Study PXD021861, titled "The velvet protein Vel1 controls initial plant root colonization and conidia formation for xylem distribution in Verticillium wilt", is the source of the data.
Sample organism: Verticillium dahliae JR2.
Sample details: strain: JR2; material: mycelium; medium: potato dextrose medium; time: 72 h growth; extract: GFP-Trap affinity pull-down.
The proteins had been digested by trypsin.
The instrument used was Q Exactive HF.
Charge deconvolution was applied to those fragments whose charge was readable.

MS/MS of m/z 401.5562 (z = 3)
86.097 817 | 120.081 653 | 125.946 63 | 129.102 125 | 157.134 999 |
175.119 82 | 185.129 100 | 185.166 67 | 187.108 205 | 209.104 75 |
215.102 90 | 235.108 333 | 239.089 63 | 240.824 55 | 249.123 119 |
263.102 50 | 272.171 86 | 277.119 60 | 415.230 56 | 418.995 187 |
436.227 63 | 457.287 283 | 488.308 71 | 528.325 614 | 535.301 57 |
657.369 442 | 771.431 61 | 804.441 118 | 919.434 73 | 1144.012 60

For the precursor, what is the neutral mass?
Evaluating 3 × (m/z − 1.00728) gives 1201.647 Da.

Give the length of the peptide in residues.
It contains 11 residues.

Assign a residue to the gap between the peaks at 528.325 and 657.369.
The spacing comes out at 129.044. That corresponds to glutamate (E), residue mass 129.043.

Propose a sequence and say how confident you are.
{"AIVDFEAGKPR": 0.98}

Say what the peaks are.
86.097 [imm. L/I], 120.081 [imm. F], 157.134 [a2], 175.119 [y1], 185.129 [b2], 187.108 [int VD-28], 215.102 [int VD], 235.108 [int DF-28], 249.123 [int FE-28], 263.102 [int DF], 272.171 [y2], 277.119 [int FE], 457.287 [y4], 528.325 [y5], 657.369 [y6], 804.441 [y7]

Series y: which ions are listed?
y1, y2, y4, y5, y6 and y7.